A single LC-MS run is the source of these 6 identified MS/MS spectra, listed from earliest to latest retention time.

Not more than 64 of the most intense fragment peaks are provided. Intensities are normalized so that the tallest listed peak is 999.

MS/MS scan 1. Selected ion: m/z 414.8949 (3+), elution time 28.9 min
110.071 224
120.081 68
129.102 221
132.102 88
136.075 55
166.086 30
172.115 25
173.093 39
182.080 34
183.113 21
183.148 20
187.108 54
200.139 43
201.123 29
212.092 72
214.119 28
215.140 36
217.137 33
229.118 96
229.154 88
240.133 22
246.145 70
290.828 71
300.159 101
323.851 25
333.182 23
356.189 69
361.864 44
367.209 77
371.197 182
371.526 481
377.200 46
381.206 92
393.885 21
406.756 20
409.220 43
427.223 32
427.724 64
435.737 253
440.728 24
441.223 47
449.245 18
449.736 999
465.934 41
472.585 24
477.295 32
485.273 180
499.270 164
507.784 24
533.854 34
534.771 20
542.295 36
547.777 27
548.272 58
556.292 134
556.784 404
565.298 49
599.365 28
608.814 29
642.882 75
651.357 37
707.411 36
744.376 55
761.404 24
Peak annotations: y1 at 132.102 | y2 at 246.145 | b6 at 761.404 | b6++ at 381.206 | b7++ at 449.736 | b8++ at 499.270 | b9++ at 556.292 | y2-NH3 at 229.118 | b6-NH3 at 744.376 | b7-H2O++ at 440.728 | b7-NH3++ at 441.223 | b9-NH3++ at 547.777 | parent-NH3+++ at 409.220 | immonium H at 110.071 | immonium Y at 136.075
Leading candidate: RSRTPYHVNL (90%)
Modifications: none
Intensity explained: 38%
Bonds covered: 4 of 9

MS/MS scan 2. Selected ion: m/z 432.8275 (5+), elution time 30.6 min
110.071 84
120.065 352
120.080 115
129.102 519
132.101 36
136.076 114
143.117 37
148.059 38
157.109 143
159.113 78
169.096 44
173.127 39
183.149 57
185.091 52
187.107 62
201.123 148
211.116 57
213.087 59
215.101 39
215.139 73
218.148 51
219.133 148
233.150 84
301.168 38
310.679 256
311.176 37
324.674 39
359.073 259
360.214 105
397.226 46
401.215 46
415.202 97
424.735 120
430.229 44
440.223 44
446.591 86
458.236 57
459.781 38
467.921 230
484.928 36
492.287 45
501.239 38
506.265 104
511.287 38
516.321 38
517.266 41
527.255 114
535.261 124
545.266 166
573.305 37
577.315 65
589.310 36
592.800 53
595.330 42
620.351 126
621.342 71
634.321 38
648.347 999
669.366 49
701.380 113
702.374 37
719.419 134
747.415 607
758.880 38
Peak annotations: y2 at 218.148 | y10++ at 595.330 | y10+++ at 397.226 | y12++ at 701.380 | y12+++ at 467.921 | y13++ at 758.880 | y13+++ at 506.265 | b4 at 458.236 | b5 at 545.266 | y2-NH3 at 201.123 | b2-NH3 at 211.116 | b4-H2O at 440.223 | b5-H2O at 527.255
Leading candidate: ARETSVDPDM(+15.99)RKGLQELKA (90%)
Modifications: oxidation on M10
Intensity explained: 17%
Bonds covered: 6 of 18

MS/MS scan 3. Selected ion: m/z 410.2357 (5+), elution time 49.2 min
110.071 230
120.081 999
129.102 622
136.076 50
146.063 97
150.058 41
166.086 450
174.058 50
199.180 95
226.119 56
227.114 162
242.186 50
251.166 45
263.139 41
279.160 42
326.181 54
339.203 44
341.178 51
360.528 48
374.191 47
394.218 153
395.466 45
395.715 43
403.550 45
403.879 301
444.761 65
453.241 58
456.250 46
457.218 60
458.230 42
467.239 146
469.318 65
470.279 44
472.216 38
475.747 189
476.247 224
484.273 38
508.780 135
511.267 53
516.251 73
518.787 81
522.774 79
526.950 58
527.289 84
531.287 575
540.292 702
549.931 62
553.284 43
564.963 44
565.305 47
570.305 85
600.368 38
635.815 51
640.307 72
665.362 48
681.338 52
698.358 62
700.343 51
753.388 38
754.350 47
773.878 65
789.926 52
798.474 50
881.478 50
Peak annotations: y2 at 227.114 | y3 at 326.181 | y4 at 457.218 | y5 at 570.305 | y6 at 698.358 | y8++ at 470.279 | y14++ at 789.926 | y14+++ at 526.950 | y15+++ at 564.963 | b4 at 469.318 | y6-NH3 at 681.338 | y6-NH3++ at 341.178 | y9-H2O++ at 518.787 | a2 at 199.180 | immonium H at 110.071 | y14+++ iso1 at 527.289
Leading candidate: LIKNPAERADLKQLMVHA (90%)
Modifications: none
Intensity explained: 17%
Bonds covered: 8 of 17

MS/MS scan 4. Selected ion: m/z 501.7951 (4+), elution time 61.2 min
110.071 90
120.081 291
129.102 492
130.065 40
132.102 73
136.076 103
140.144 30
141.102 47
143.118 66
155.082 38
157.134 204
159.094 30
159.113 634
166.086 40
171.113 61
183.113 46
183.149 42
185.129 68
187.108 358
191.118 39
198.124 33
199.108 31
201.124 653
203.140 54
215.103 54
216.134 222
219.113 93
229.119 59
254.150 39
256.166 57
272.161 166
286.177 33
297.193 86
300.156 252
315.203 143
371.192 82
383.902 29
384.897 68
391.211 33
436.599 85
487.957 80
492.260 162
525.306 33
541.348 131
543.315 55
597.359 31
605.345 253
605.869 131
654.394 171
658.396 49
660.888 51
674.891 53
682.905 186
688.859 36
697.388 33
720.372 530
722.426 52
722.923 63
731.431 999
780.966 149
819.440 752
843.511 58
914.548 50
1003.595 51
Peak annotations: y1 at 132.102 | y10++ at 541.348 | y11++ at 605.869 | y12++ at 654.394 | y12+++ at 436.599 | y13++ at 682.905 | y14++ at 731.431 | y14+++ at 487.957 | y15++ at 780.966 | b2 at 229.119 | b5 at 543.315 | b5++ at 272.161 | b7 at 697.388 | y11-NH3++ at 597.359 | y14-H2O++ at 722.426 | y14-NH3++ at 722.923 | b5-H2O at 525.306 | a2 at 201.124 | internal VPG at 254.150 | internal ALT at 286.177 | internal SKV-H2O at 297.193 | internal SKV at 315.203
Leading candidate: DLSKVPGPEAAPRLRALTL (90%)
Modifications: none
Intensity explained: 37%
Bonds covered: 8 of 18

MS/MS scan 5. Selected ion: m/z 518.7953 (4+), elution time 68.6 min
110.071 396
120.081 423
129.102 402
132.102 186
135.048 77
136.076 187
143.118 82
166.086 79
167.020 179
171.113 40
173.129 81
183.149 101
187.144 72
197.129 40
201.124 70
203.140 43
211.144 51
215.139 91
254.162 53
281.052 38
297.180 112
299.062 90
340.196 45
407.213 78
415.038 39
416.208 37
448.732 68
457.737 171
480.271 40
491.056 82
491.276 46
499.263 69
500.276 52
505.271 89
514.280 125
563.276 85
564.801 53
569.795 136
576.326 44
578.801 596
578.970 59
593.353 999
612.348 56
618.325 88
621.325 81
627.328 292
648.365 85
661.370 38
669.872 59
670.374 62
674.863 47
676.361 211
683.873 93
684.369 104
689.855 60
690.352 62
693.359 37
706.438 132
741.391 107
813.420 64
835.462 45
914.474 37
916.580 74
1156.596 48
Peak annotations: y1 at 132.102 | y2 at 203.140 | y3 at 340.196 | y5 at 593.353 | y5++ at 297.180 | y6 at 706.438 | y8 at 916.580 | b4 at 416.208 | b5 at 563.276 | b6 at 676.361 | b7 at 813.420 | b7++ at 407.213 | b8 at 914.474 | b8++ at 457.737 | b9++ at 514.280 | b10 at 1156.596 | b10++ at 578.801 | b11++ at 627.328 | b12++ at 683.873 | y5-NH3 at 576.326 | b8-H2O++ at 448.732 | b9-H2O++ at 505.271 | b10-H2O++ at 569.795 | b11-H2O++ at 618.325 | b12-H2O++ at 674.863 | a6 at 648.365 | internal PL-CO at 183.149 | internal TL-CO at 187.144 | internal TL-H2O at 197.129 | internal PL at 211.144 | internal TL at 215.139 | internal PR at 254.162 | immonium H at 110.071 | immonium F at 120.081 | b12++ iso1 at 684.369
Leading candidate: RGMAFLHTLEPLIPRHAL (99%)
Modifications: none
Intensity explained: 69%
Bonds covered: 13 of 17

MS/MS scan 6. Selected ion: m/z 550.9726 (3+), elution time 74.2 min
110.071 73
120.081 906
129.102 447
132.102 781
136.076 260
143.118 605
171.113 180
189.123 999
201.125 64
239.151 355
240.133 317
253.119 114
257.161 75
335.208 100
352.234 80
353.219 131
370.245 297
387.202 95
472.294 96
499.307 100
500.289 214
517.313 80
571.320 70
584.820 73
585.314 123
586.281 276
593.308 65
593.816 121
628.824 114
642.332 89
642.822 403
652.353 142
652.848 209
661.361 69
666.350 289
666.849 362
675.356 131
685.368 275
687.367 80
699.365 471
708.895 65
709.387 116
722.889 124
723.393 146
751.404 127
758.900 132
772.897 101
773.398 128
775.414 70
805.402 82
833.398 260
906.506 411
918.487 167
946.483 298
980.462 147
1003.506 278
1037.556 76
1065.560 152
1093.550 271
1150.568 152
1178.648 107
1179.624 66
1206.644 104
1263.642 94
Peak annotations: y1 at 132.102 | y2 at 189.123 | y8 at 906.506 | b2 at 257.161 | b3 at 370.245 | b4 at 517.313 | b11++ at 675.356 | y2-H2O at 171.113 | b2-H2O at 239.151 | b2-NH3 at 240.133 | b2-H2O++ at 120.081 | b3-H2O at 352.234 | b3-NH3 at 353.219 | b4-H2O at 499.307 | b4-NH3 at 500.289 | b10-H2O++ at 584.820 | b10-NH3++ at 585.314 | b11-H2O++ at 666.350 | b11-NH3++ at 666.849 | b12-H2O++ at 722.889 | b13-H2O++ at 751.404 | immonium Y at 136.076 | b12-H2O++ iso1 at 723.393
Leading candidate: QKIFPMGDRLYIGL (99%)
Modifications: none
Intensity explained: 49%
Bonds covered: 7 of 13

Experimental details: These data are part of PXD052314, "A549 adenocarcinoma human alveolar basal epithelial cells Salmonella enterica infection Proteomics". Organisms in this study: Escherichia coli and Homo sapiens. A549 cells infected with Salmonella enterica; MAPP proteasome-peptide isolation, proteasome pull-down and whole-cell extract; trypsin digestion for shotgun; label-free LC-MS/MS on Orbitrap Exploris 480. Sample conditions: strain: A549; material: cells. There was no protease digestion in this experiment. How were the spectra acquired? On Orbitrap Exploris 480, using HCD.